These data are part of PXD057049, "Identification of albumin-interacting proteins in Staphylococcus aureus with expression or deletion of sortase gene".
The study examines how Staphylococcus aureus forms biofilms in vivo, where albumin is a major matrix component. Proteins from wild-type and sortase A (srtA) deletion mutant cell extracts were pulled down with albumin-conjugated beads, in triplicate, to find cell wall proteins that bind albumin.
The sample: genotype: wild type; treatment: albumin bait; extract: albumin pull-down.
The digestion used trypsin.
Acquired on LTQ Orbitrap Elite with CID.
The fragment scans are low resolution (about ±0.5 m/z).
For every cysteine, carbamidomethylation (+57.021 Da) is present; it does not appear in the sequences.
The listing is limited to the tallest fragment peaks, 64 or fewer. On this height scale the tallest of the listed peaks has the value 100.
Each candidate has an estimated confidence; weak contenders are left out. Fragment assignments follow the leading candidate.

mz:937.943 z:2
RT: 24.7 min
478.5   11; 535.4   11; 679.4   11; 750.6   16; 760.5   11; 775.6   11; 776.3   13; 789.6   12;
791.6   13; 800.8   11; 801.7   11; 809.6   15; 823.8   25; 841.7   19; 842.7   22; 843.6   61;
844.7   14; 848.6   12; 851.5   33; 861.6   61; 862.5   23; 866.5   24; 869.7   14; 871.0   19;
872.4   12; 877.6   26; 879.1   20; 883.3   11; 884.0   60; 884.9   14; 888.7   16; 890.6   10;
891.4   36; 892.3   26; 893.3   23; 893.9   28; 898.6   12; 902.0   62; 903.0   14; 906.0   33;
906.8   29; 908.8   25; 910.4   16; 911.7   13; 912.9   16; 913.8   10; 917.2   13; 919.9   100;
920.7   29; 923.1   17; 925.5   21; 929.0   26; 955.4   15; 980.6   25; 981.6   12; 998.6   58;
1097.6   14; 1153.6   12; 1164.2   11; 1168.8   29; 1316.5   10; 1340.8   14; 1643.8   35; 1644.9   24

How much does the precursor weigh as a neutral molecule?
1873.871 Da, calculated as (m/z − 1.00728) × 2.

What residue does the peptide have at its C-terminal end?
R, arginine.

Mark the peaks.
478.5 y4+; 535.4 y5+; 679.4 a7+; 750.6 y7+ or a8+; 760.5 b8-H2O+; 809.6 y15++; 851.5 y8+; 877.6 b9+; 929.0 precursor-H2O++; 980.6 y9-H2O+; 981.6 y9-H2O+ isotope; 998.6 y9+; 1097.6 y10+; 1168.8 y11+; 1340.8 b13+; 1643.8 b16+; 1644.9 b16+ isotope

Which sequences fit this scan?
  SGITSNM[Oxidation]AVM[Oxidation]TSQGFVGR (0.99)

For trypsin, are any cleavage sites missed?
None.

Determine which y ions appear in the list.
y4, y5, y8, y9, y10, y11 and y15.